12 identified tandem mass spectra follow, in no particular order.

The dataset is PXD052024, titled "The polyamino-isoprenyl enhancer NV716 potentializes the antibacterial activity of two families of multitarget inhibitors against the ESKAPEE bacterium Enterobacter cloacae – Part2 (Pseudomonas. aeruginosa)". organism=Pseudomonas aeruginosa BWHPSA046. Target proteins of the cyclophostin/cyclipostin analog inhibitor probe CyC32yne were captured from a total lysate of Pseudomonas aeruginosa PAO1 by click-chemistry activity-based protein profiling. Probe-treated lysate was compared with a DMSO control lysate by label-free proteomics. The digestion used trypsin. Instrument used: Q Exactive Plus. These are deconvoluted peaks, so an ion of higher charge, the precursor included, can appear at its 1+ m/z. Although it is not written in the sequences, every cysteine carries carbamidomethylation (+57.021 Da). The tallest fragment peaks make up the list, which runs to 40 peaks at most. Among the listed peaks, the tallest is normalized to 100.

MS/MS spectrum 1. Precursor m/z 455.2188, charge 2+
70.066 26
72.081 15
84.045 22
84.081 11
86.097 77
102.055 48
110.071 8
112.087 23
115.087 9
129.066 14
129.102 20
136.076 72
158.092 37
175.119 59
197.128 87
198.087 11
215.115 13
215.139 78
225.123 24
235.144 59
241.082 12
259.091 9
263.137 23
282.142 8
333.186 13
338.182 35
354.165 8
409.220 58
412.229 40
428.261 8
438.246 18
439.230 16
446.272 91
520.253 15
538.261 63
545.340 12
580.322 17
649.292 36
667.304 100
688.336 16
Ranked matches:
* EIEEAYR, 99%
Theoretical neutral mass: 908.4240 Da | From protein: Isoleucine--tRNA ligase (ileS, Q9HVM4)
Assigned peaks:
70.066 26 none
72.081 15 none
84.045 22 imm. E-H2O
84.081 11 none
86.097 77 imm. L/I
102.055 48 a1
110.071 8 none
112.087 23 imm. R-NH3
115.087 9 none
129.066 14 none
129.102 20 none
136.076 72 imm. Y
158.092 37 y1-NH3
175.119 59 y1
197.128 87 none
198.087 11 none
215.115 13 none
215.139 78 a2
225.123 24 b2-H2O
235.144 59 none
241.082 12 internal EE-H2O
259.091 9 internal EE
263.137 23 none
282.142 8 none
333.186 13 none
338.182 35 y2
354.165 8 b3-H2O
409.220 58 y3
412.229 40 none
428.261 8 none
438.246 18 none
439.230 16 none
446.272 91 none
520.253 15 y4-H2O
538.261 63 y4
545.340 12 none
580.322 17 none
649.292 36 y5-H2O
667.304 100 y5
688.336 16 none

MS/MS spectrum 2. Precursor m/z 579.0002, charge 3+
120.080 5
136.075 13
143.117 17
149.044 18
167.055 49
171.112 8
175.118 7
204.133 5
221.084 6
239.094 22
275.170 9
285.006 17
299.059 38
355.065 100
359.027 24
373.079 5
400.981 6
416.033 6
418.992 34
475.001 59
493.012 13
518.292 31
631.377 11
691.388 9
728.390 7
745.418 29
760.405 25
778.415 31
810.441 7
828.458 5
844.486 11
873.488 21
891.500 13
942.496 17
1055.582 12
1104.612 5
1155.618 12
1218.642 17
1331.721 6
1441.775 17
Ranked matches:
* LIAHGAGASIVNLGSVAGK, 90%
Theoretical neutral mass: 1733.9788 Da
Assigned peaks:
120.080 5 none
136.075 13 none
143.117 17 none
149.044 18 none
167.055 49 none
171.112 8 none
175.118 7 none
204.133 5 y2
221.084 6 none
239.094 22 none
275.170 9 y3
285.006 17 none
299.059 38 none
355.065 100 none
359.027 24 none
373.079 5 none
400.981 6 none
416.033 6 none
418.992 34 none
475.001 59 none
493.012 13 none
518.292 31 y6
631.377 11 y7
691.388 9 b8
728.390 7 y8-NH3
745.418 29 y8
760.405 25 b9-H2O
778.415 31 b9
810.441 7 none
828.458 5 none
844.486 11 y9
873.488 21 b10-H2O
891.500 13 b10
942.496 17 none
1055.582 12 none
1104.612 5 b12
1155.618 12 none
1218.642 17 none
1331.721 6 none
1441.775 17 none

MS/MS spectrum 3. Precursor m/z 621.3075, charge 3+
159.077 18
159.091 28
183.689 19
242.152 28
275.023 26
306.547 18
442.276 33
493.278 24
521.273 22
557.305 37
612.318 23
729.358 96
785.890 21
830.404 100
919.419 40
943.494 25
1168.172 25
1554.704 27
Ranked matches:
* VWNYLDQLTGDDGPIR, 90%
Theoretical neutral mass: 1860.9006 Da | From protein: N-succinylarginine dihydrolase (astB, O50175)
Assigned peaks:
159.077 18 internal TG
159.091 28 imm. W
183.689 19 none
242.152 28 internal QL
275.023 26 none
306.547 18 none
442.276 33 y4
493.278 24 none
521.273 22 none
557.305 37 y5
612.318 23 none
729.358 96 y7
785.890 21 none
830.404 100 y8
919.419 40 b7
943.494 25 y9
1168.172 25 none
1554.704 27 none

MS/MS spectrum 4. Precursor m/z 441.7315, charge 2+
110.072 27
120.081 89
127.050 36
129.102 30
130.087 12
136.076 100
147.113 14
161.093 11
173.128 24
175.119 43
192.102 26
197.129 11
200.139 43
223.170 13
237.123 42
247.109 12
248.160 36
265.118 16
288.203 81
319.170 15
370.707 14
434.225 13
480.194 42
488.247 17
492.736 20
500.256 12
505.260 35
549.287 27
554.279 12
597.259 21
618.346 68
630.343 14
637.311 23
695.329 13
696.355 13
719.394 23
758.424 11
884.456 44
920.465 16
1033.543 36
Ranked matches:
* YTLAADTK, 99%
Theoretical neutral mass: 881.4494 Da | From protein: Thioredoxin peroxidase (tsaA_2, A0A071LCV2)
Assigned peaks:
110.072 27 none
120.081 89 none
127.050 36 none
129.102 30 y1-H2O
130.087 12 y1-NH3
136.076 100 imm. Y
147.113 14 y1
161.093 11 none
173.128 24 none
175.119 43 none
192.102 26 none
197.129 11 none
200.139 43 none
223.170 13 none
237.123 42 a2
247.109 12 b2-H2O
248.160 36 y2
265.118 16 b2
288.203 81 none
319.170 15 none
370.707 14 none
434.225 13 y4
480.194 42 none
488.247 17 none
492.736 20 none
500.256 12 none
505.260 35 y5
549.287 27 none
554.279 12 none
597.259 21 none
618.346 68 y6
630.343 14 none
637.311 23 none
695.329 13 none
696.355 13 none
719.394 23 y7
758.424 11 none
884.456 44 none
920.465 16 none
1033.543 36 none

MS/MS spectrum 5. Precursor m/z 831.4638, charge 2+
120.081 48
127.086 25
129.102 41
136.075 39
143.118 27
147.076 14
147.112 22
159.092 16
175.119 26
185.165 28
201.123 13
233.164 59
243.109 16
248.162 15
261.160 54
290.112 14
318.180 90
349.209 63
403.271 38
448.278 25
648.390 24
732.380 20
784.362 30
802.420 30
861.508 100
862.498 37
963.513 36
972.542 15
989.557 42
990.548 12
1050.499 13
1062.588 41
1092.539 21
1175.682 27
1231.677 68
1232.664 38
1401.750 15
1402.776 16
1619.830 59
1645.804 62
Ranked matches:
* FLGINQQGGVSIVTTK, 99%
Theoretical neutral mass: 1660.9148 Da
Assigned peaks:
120.081 48 imm. F
127.086 25 none
129.102 41 y1-H2O
136.075 39 none
143.118 27 none
147.076 14 none
147.112 22 y1
159.092 16 none
175.119 26 none
185.165 28 none
201.123 13 internal SI
233.164 59 a2
243.109 16 internal NQ
248.162 15 y2
261.160 54 b2
290.112 14 none
318.180 90 b3
349.209 63 y3
403.271 38 none
448.278 25 y4
648.390 24 y6
732.380 20 none
784.362 30 none
802.420 30 none
861.508 100 y9
862.498 37 none
963.513 36 none
972.542 15 y10-NH3
989.557 42 y10
990.548 12 none
1050.499 13 none
1062.588 41 none
1092.539 21 none
1175.682 27 none
1231.677 68 y12
1232.664 38 none
1401.750 15 y14
1402.776 16 none
1619.830 59 none
1645.804 62 none

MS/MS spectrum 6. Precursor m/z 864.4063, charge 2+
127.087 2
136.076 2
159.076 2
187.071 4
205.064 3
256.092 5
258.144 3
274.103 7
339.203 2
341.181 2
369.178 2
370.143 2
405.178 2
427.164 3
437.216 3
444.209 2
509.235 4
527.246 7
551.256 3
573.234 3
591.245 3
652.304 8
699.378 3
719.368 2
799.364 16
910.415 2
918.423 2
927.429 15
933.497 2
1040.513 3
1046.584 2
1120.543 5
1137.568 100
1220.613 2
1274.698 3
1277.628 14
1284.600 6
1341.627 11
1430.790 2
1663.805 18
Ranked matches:
* GESLGM(ox)PLQFTNFRD, 99%
Theoretical neutral mass: 1726.7985 Da | From protein: Cyclic di-GMP-binding protein PA4395 (PA4395, Q9HW11)
Assigned peaks:
127.087 2 none
136.076 2 none
159.076 2 a2
187.071 4 b2
205.064 3 internal GM(ox)
256.092 5 b3-H2O
258.144 3 internal SLG
274.103 7 b3
339.203 2 internal PLQ
341.181 2 none
369.178 2 b4-H2O
370.143 2 none
405.178 2 internal SLGM(ox)
427.164 3 none
437.216 3 y3
444.209 2 b5
509.235 4 none
527.246 7 b6-CH4SO
551.256 3 y4
573.234 3 b6-H2O
591.245 3 b6
652.304 8 y5
699.378 3 none
719.368 2 none
799.364 16 y6
910.415 2 none
918.423 2 none
927.429 15 y7
933.497 2 none
1040.513 3 y8
1046.584 2 none
1120.543 5 y9-NH3
1137.568 100 y9
1220.613 2 none
1274.698 3 none
1277.628 14 y11-CH4SO
1284.600 6 y10
1341.627 11 y11
1430.790 2 none
1663.805 18 none

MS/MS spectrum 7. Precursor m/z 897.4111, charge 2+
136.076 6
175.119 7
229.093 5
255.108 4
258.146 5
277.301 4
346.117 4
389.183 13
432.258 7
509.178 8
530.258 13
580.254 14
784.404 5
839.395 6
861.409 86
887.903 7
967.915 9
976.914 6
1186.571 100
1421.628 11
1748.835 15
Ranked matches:
* AGGCYVPLDPAYPEER, 90%
Theoretical neutral mass: 1792.8090 Da | From protein: AMB antimetabolite synthetase AmbB (ambB, Q9I1H0)
Assigned peaks:
136.076 6 imm. Y
175.119 7 y1
229.093 5 none
255.108 4 none
258.146 5 none
277.301 4 none
346.117 4 b4
389.183 13 none
432.258 7 none
509.178 8 b5
530.258 13 y4
580.254 14 none
784.404 5 none
839.395 6 none
861.409 86 y7
887.903 7 none
967.915 9 none
976.914 6 none
1186.571 100 y10
1421.628 11 none
1748.835 15 none

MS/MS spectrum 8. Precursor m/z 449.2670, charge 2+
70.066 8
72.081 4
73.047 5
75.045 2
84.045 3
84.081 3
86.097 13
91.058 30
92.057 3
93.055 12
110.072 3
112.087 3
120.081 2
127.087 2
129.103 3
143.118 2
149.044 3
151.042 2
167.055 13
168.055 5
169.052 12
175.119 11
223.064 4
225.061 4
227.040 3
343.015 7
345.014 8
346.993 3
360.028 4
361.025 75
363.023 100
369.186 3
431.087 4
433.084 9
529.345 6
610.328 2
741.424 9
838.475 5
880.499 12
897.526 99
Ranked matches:
* RPDLQIR, 90%
Theoretical neutral mass: 896.5192 Da | From protein: Porphobilinogen deaminase (hemC, Q60169)
Assigned peaks:
70.066 8 imm. P
72.081 4 none
73.047 5 none
75.045 2 none
84.045 3 imm. Q-NH3
84.081 3 none
86.097 13 imm. L/I
91.058 30 none
92.057 3 none
93.055 12 none
110.072 3 none
112.087 3 imm. R-NH3
120.081 2 none
127.087 2 none
129.103 3 none
143.118 2 none
149.044 3 none
151.042 2 none
167.055 13 none
168.055 5 none
169.052 12 none
175.119 11 y1
223.064 4 none
225.061 4 none
227.040 3 none
343.015 7 none
345.014 8 none
346.993 3 none
360.028 4 none
361.025 75 none
363.023 100 none
369.186 3 b3
431.087 4 none
433.084 9 none
529.345 6 y4
610.328 2 b5
741.424 9 y6
838.475 5 none
880.499 12 none
897.526 99 parent

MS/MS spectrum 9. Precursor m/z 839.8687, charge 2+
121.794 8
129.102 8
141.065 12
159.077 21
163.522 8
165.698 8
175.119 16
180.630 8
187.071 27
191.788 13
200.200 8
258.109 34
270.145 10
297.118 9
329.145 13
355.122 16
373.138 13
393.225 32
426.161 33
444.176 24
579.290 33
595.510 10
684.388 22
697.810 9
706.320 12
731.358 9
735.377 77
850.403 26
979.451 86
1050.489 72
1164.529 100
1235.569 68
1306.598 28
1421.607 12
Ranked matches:
* GEADAANAEDGVADFAR, 99%
Theoretical neutral mass: 1677.7231 Da | From protein: Phosphate acetyltransferase (pta, Q9I5A5)
Assigned peaks:
121.794 8 none
129.102 8 none
141.065 12 none
159.077 21 a2
163.522 8 none
165.698 8 none
175.119 16 y1
180.630 8 none
187.071 27 b2
191.788 13 none
200.200 8 none
258.109 34 b3
270.145 10 none
297.118 9 none
329.145 13 internal ADAA
355.122 16 b4-H2O
373.138 13 b4
393.225 32 y3
426.161 33 b5-H2O
444.176 24 b5
579.290 33 y5
595.510 10 none
684.388 22 none
697.810 9 none
706.320 12 none
731.358 9 none
735.377 77 y7
850.403 26 y8
979.451 86 y9
1050.489 72 y10
1164.529 100 y11
1235.569 68 y12
1306.598 28 y13
1421.607 12 y14

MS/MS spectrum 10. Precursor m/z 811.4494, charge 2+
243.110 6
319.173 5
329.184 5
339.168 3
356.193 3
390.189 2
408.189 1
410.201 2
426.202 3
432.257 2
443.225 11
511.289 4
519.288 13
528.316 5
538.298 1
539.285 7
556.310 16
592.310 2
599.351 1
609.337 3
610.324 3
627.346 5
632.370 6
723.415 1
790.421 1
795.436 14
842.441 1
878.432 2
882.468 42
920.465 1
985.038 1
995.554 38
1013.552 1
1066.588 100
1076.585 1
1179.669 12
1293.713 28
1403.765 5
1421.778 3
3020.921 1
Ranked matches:
* SLQNIALSYLSLSGR, 99%
Theoretical neutral mass: 1620.8835 Da
Assigned peaks:
243.110 6 internal QN
319.173 5 y3
329.184 5 b3
339.168 3 none
356.193 3 internal LQN
390.189 2 none
408.189 1 none
410.201 2 none
426.202 3 b4-NH3
432.257 2 y4
443.225 11 b4
511.289 4 none
519.288 13 y5
528.316 5 a5
538.298 1 b5-H2O
539.285 7 b5-NH3
556.310 16 b5
592.310 2 none
599.351 1 a6
609.337 3 b6-H2O
610.324 3 b6-NH3
627.346 5 b6
632.370 6 y6
723.415 1 none
790.421 1 none
795.436 14 y7
842.441 1 none
878.432 2 none
882.468 42 y8
920.465 1 none
985.038 1 none
995.554 38 y9
1013.552 1 none
1066.588 100 y10
1076.585 1 none
1179.669 12 y11
1293.713 28 y12
1403.765 5 y13-H2O
1421.778 3 y13
3020.921 1 none

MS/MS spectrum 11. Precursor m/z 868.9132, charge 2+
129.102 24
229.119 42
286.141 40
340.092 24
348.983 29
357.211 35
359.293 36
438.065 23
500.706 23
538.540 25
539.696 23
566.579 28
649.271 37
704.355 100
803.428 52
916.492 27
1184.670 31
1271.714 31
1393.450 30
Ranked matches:
* VEGVECM(ox)IVGNDATVK, 90%
Theoretical neutral mass: 1735.8121 Da
Assigned peaks:
129.102 24 y1-H2O
229.119 42 b2
286.141 40 b3
340.092 24 none
348.983 29 none
357.211 35 none
359.293 36 none
438.065 23 none
500.706 23 none
538.540 25 none
539.696 23 none
566.579 28 none
649.271 37 none
704.355 100 y7
803.428 52 y8
916.492 27 none
1184.670 31 none
1271.714 31 none
1393.450 30 none

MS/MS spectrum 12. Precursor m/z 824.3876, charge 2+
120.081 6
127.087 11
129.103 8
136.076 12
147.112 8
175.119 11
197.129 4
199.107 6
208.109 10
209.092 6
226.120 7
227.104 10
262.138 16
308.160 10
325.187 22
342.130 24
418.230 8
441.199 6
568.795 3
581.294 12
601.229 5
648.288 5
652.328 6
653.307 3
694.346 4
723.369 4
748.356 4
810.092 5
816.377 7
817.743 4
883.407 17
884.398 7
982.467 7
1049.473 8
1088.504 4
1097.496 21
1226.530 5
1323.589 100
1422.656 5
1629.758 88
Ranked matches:
* QPVPEDVCAAYGVDK, 99%
Theoretical neutral mass: 1646.7610 Da
Assigned peaks:
120.081 6 none
127.087 11 none
129.103 8 y1-H2O
136.076 12 imm. Y
147.112 8 y1
175.119 11 none
197.129 4 internal PV
199.107 6 internal PE-CO
208.109 10 b2-H2O
209.092 6 b2-NH3
226.120 7 b2
227.104 10 internal PE
262.138 16 y2
308.160 10 b3-NH3
325.187 22 b3
342.130 24 internal PED
418.230 8 y4
441.199 6 internal VPED
568.795 3 none
581.294 12 y5
601.229 5 internal PEDVC
648.288 5 none
652.328 6 y6
653.307 3 none
694.346 4 none
723.369 4 y7
748.356 4 b7-NH3
810.092 5 none
816.377 7 none
817.743 4 none
883.407 17 y8
884.398 7 none
982.467 7 y9
1049.473 8 b10-H2O
1088.504 4 none
1097.496 21 y10
1226.530 5 y11
1323.589 100 y12
1422.656 5 y13
1629.758 88 none